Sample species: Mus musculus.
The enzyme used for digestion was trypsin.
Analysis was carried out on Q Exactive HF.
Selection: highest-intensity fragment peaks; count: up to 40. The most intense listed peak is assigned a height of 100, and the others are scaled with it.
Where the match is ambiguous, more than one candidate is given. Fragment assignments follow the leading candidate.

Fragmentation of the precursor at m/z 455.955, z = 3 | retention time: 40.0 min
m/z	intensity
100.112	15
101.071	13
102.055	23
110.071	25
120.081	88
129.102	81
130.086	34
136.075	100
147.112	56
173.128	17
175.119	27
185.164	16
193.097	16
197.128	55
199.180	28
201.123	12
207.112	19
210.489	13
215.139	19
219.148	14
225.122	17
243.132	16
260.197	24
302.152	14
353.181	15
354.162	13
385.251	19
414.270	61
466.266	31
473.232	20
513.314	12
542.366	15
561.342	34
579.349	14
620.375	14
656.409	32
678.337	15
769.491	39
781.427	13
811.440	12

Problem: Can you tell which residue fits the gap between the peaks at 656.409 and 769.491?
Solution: Taking the difference yields 113.082, in agreement with leucine or isoleucine (L/I), residue mass 113.084.

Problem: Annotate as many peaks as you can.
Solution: y1 +K at 147.112, y2 +L at 260.197, y4 +PG at 414.270, y5 +K at 542.366, y6 +N at 656.409, y7 +L at 769.491, y7++ at 385.251, y1-H2O at 129.102, y1-NH3 at 130.086, b2-NH3 at 225.122, b3-H2O at 353.181, b3-NH3 at 354.162, b4-H2O at 466.266, b5-H2O at 579.349, a1 at 101.071, imm. E at 102.055

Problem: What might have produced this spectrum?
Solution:
#1 QLELILNKPGLK | 99%

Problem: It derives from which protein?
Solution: Aldo-keto reductase family 1 member D1 (Akr1d1, Q8VCX1), residues 174 to 185.

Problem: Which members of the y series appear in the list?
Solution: y1, y2, y4, y5, y6 and y7.

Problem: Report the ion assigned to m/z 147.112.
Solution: m/z: 147.112 | Ion: y1 | Description: the last residue (K), charge 1+

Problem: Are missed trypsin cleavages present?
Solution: No missed cleavages.